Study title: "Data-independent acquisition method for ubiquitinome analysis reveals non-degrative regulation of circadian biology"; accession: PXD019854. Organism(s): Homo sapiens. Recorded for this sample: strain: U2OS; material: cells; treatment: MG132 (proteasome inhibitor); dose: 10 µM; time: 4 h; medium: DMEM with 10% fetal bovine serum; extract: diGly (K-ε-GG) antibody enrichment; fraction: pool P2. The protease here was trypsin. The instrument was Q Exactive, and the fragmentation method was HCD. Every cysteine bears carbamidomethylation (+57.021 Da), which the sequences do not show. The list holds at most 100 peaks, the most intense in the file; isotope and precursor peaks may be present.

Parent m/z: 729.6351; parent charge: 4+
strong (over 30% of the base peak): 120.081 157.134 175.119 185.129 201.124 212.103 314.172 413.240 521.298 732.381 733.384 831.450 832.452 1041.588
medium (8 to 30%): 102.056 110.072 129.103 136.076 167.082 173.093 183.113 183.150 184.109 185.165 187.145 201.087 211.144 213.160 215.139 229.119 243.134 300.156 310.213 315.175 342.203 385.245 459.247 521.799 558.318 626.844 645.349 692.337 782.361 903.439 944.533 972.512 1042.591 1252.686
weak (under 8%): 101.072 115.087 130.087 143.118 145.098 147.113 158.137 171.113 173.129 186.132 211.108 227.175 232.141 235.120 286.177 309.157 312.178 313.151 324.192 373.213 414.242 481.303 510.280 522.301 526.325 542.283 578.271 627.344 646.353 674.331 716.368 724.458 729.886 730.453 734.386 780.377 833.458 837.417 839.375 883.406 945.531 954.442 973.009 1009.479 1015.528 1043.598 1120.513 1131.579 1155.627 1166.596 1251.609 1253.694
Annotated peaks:
175.119: y1
312.178: y2
459.247: y3
558.318: y4
645.349: y5
732.381: y6
831.450: y7
944.533: y8
1041.588: y9
521.298: y9^2+
1155.627: y10
1252.686: y11
626.844: y11^2+
185.129: b2
314.172: b3
413.240: b4
526.325: b5
972.512: b9
157.134: a2
286.177: a3
385.245: a4
143.118: AV-28 internal
171.113: AV internal
173.093: AE-28 internal
183.150: PL-28 internal
184.109: PN-28 internal
185.165: VL-28 internal
201.087: AE internal
201.124: EV-28 internal
211.108: EV-18 internal
211.144: PL internal
212.103: PN internal
213.160: VL internal
215.139: LE-28 internal
229.119: EV internal
235.120: PH internal
243.134: LE internal
300.156: AEV internal
309.157: PNP internal
310.213: PLV internal
313.151: TPN internal
324.192: EVL-18 internal
342.203: EVL internal
692.337: PHLDQT internal
101.072: immonium Q
102.056: immonium E
110.072: immonium H
120.081: immonium F
158.137: a2 M+1
186.132: b2 M+1
315.175: b3 M+1
414.242: b4 M+1
521.799: y9^2+ M+1
522.301: y9^2+ M+2
627.344: y11^2+ M+1
646.353: y5 M+1
733.384: y6 M+1
734.386: y6 M+2
832.452: y7 M+1
833.458: y7 M+2
945.531: y8 M+1
1042.591: y9 M+1
1043.598: y9 M+2
1253.694: y11 M+1
Call: LAEVLEAVM[Oxidation]PHLDQTPNPLVSSVFHR
Estimated confidence: confident, 99%
Modifications: oxidation on M9; Bonds covered: 16 of 25; Protein: Ubiquitin conjugation factor E4 A (UBE4A, Q14139); Location: 680-705; Species: Homo sapiens; Precursor neutral mass: 2914.511 Da